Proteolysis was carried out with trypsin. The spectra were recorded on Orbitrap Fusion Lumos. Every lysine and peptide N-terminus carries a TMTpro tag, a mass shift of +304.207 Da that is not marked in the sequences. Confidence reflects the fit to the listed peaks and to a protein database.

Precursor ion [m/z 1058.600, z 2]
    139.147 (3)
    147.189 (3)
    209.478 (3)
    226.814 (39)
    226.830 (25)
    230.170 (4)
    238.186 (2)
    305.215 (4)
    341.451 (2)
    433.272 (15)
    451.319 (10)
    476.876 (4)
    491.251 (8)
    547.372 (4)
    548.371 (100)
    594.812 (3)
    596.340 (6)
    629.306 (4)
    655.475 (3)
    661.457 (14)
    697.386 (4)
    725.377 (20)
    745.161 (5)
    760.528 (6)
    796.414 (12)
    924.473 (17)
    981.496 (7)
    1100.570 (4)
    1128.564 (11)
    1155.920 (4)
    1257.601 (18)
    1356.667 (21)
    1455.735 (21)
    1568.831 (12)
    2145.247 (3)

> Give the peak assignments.
mz,ion
451.319,y1
548.371,y2
661.457,y3
760.528,y4
433.272,b1
596.340,b2
725.377,b3
796.414,b4
924.473,b5
981.496,b6
1128.564,b7
1257.601,b8
1356.667,b9
1455.735,b10
1568.831,b11
697.386,a3
1100.570,a7
305.215,cleaved tag

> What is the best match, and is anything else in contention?
QYEAQGFEVVIPK
Confidence: high, 99%

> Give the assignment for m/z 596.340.
Peak m/z 596.340 -> b2: the first 2 residues (QY), charge 1+.